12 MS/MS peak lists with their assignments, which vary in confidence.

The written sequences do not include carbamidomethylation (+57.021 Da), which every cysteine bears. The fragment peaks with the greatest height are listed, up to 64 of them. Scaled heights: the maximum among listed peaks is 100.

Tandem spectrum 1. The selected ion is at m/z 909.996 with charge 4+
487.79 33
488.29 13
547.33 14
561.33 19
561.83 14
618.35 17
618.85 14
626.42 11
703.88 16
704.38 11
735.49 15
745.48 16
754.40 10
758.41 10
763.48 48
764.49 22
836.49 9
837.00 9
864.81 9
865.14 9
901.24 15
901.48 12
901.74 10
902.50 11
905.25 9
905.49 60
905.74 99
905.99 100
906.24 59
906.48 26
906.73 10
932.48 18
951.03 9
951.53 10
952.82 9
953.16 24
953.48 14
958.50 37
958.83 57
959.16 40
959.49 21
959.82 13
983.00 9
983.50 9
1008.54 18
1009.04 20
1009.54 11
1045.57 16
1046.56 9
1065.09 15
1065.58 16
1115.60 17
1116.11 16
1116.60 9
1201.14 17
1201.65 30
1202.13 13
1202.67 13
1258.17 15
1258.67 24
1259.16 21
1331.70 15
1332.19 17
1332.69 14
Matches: unknown

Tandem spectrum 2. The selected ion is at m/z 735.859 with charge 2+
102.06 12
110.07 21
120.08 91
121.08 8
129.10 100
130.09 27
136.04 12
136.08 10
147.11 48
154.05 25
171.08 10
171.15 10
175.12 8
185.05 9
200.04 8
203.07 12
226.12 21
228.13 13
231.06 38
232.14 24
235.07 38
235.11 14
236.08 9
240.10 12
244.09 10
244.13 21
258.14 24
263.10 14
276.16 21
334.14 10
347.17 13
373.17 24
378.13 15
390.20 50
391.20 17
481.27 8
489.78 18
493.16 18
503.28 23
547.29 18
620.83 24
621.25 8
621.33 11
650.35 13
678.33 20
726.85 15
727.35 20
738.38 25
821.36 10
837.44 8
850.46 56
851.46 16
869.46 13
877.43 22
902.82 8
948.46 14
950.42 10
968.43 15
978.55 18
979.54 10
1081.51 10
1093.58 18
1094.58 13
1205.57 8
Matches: no confident match

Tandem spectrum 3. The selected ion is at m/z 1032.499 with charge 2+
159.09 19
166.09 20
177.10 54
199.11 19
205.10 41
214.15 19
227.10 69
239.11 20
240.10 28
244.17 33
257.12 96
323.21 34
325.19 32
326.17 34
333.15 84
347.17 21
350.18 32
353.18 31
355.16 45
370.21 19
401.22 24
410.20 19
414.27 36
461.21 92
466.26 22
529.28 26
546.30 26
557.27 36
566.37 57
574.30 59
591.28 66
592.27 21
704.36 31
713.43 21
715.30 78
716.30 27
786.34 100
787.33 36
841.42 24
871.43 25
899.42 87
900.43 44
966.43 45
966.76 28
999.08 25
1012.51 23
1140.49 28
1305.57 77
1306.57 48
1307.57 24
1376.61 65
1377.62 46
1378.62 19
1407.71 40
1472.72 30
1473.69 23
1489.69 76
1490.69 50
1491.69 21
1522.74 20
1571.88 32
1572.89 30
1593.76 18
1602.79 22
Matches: no reliable match

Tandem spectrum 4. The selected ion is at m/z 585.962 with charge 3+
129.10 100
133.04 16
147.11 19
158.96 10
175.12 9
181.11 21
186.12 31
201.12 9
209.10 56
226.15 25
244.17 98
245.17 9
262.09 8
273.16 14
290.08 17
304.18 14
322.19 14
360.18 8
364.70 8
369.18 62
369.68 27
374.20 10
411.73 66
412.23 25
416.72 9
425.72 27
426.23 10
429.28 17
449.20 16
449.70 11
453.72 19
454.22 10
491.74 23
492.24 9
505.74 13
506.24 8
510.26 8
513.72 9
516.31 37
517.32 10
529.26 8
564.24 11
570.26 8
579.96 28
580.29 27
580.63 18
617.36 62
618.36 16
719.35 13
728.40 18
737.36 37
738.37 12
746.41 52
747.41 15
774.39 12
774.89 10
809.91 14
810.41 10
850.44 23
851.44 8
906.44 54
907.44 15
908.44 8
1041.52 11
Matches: no reliable match

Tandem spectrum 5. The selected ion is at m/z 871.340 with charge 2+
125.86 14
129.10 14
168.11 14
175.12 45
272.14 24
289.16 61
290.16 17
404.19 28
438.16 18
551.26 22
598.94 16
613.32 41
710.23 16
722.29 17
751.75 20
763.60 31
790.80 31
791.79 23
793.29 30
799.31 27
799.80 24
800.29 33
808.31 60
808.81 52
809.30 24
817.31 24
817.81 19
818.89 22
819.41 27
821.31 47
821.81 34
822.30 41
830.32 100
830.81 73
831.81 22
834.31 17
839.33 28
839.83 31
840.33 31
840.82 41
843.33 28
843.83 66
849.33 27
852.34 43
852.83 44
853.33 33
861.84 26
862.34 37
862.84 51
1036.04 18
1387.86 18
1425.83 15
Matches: {"CEYCDSGYRM(+15.99)TQR": "99%"}
Bond coverage: 4 of 12
Ions assigned:
- 175.12: y1
- 272.14: b2-H2O
- 404.19: y3
- 551.26: y4
- 613.32: b4
- 710.23: b5-H2O
- 862.34: prec-H2O++

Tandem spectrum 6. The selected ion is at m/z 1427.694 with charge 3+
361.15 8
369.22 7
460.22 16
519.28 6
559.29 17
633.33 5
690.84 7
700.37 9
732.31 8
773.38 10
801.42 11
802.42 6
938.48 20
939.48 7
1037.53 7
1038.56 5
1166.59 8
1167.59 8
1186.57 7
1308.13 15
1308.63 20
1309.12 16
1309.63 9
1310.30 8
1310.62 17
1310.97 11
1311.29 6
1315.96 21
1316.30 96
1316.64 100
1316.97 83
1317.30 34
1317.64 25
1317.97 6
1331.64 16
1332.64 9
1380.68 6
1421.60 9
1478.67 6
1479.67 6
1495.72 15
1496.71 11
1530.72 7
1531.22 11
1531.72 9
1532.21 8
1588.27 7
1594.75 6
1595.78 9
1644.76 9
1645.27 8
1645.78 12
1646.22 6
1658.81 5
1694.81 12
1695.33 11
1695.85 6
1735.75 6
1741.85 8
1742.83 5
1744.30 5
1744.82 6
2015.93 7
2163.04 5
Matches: no peptide assigned

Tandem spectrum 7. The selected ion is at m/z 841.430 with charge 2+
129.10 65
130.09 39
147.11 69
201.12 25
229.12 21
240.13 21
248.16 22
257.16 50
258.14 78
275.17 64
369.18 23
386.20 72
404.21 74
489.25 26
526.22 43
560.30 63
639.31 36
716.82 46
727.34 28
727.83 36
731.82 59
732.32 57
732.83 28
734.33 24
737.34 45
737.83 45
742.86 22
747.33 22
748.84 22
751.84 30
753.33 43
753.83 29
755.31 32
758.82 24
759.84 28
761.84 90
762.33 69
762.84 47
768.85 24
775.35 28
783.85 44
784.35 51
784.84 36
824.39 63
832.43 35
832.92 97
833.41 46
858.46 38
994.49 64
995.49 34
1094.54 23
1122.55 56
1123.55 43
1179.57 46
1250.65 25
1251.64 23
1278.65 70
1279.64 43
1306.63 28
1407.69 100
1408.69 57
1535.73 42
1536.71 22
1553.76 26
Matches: {"M(+15.99)QQLLQCFGERKK": "70%"}
Ions assigned:
- 129.10: y1-H2O
- 147.11: y1
- 248.16: a2
- 257.16: y2-H2O
- 258.14: b2-H2O or y2-NH3
- 275.17: y2
- 386.20: b3-H2O
- 404.21: b3
- 489.25: a4
- 560.30: y4
- 747.33: y6-NH3
- 768.85: b12++
- 832.43: prec-H2O++
- 1094.54: a9
- 1122.55: b9
- 1123.55: b9 13C
- 1278.65: y10
- 1279.64: y10 13C
- 1407.69: b11
- 1408.69: b11 13C
- 1535.73: b12
- 1536.71: b12 13C

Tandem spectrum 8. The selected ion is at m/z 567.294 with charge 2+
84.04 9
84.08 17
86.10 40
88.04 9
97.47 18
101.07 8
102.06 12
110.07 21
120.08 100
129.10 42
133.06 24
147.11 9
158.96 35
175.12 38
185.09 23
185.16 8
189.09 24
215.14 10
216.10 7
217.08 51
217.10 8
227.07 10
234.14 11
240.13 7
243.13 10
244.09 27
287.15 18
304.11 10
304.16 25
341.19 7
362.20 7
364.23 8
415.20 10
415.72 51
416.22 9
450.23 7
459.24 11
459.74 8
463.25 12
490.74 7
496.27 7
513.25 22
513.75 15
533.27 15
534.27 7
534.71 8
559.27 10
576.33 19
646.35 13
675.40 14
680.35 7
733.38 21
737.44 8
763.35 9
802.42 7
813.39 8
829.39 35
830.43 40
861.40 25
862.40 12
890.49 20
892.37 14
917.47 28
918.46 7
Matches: {"DQSQVLTQSK": "90%", "(+42.01)-SSSKADGSKPK": "5%"}
Bond coverage: 7 of 9
Ions assigned (first sequence):
- 86.10: Imm-L/I
- 88.04: a1
- 129.10: y1-H2O
- 147.11: y1
- 217.08: y2-NH3
- 227.07: b2-NH3
- 234.14: y2
- 244.09: b2
- 362.20: y3
- 459.24: b4
- 463.25: y4
- 576.33: y5
- 675.40: y6
- 890.49: y8

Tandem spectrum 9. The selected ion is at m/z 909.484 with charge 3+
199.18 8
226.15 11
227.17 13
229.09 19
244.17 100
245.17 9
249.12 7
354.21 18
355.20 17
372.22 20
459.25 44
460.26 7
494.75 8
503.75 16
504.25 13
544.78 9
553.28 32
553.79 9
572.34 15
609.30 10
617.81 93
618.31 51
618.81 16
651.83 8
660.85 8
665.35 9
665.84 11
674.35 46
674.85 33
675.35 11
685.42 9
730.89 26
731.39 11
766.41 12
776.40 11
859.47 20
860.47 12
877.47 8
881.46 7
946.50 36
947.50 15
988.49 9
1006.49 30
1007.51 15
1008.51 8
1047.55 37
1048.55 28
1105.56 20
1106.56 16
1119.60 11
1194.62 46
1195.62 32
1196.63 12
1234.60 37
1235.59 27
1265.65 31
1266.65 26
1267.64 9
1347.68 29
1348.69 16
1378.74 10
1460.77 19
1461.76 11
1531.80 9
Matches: unknown

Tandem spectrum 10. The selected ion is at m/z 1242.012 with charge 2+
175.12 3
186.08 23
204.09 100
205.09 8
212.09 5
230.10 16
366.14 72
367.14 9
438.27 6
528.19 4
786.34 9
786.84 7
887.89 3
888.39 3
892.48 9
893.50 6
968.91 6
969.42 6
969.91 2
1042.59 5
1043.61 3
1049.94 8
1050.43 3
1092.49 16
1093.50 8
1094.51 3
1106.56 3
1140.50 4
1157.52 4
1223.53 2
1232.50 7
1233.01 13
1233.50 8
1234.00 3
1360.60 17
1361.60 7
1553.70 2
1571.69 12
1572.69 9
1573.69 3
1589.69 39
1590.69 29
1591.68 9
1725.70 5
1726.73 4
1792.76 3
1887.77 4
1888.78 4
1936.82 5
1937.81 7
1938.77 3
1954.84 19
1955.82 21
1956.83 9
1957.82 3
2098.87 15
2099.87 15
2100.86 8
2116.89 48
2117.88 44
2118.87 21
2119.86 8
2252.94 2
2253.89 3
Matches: not identified

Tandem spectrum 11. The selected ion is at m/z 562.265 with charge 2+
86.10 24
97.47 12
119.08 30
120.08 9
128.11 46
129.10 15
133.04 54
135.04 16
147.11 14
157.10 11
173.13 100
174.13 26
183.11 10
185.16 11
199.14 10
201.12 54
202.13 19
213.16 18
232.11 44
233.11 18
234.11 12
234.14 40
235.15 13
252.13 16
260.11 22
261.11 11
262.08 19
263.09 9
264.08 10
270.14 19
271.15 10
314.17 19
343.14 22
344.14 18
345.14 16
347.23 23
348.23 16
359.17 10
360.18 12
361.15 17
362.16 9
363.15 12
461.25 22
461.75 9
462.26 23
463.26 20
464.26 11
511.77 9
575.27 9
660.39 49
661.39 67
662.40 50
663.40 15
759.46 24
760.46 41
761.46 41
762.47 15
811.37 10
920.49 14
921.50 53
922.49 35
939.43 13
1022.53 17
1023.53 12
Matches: none found

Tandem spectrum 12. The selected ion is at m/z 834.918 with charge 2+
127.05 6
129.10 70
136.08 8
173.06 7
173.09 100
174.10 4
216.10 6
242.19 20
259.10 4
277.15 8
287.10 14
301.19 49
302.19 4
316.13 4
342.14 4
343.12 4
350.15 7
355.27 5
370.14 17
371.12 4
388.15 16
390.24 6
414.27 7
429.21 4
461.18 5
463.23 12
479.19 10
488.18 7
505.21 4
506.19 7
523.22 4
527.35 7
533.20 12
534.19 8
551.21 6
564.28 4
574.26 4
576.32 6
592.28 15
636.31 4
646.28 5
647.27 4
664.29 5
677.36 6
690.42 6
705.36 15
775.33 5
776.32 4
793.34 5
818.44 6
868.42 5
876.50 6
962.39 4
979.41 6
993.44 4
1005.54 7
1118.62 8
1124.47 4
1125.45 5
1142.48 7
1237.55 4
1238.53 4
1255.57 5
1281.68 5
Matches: unassigned

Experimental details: The sample originates from Homo sapiens. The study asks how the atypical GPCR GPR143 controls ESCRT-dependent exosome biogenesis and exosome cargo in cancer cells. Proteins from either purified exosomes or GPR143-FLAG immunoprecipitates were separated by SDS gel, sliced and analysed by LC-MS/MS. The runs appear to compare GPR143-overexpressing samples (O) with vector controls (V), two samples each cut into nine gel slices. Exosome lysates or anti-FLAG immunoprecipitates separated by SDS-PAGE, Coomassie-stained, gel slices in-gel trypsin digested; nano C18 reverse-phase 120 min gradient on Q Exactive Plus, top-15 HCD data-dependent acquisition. Low-resolution MS/MS; allow 0.5 m/z on fragment masses.